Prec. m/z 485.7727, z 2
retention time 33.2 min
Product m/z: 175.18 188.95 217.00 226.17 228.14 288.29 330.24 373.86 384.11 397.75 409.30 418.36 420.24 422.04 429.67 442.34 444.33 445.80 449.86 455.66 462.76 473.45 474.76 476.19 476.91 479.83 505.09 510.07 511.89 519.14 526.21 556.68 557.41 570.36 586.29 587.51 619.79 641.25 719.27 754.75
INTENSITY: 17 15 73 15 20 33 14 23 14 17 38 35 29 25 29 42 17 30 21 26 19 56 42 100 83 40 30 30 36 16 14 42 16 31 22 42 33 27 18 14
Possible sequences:
1. SELAQGPLR - 0.99
Elemental formula: C41H71N13O14; Theoretical neutral mass: 969.5243 Da; Precursor error: +6.7 ppm; Intensity explained: 29%; Cleavages seen: 7 of 8; Species: Homo sapiens; Precursor neutral mass: 969.531 Da; Order not shown by the fragments: S1-E2
Peaks accounted for:
476.91 precursor-H2O++
217.00 b2
442.34 y4
288.29 y2
570.36 y5
641.25 y6
586.29 b6
175.18 y1
188.95 a2
330.24 b3

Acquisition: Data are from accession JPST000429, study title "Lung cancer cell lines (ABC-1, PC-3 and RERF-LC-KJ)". Taxonomy: Homo sapiens. Conditions of this sample: strain: RERF-LC-KJ; material: cells; health: lung adenocarcinoma. The digesting enzyme was trypsin. The spectra come from LTQ Orbitrap, and fragmentation was by CID. Expect fragment mass errors of up to 0.5 m/z.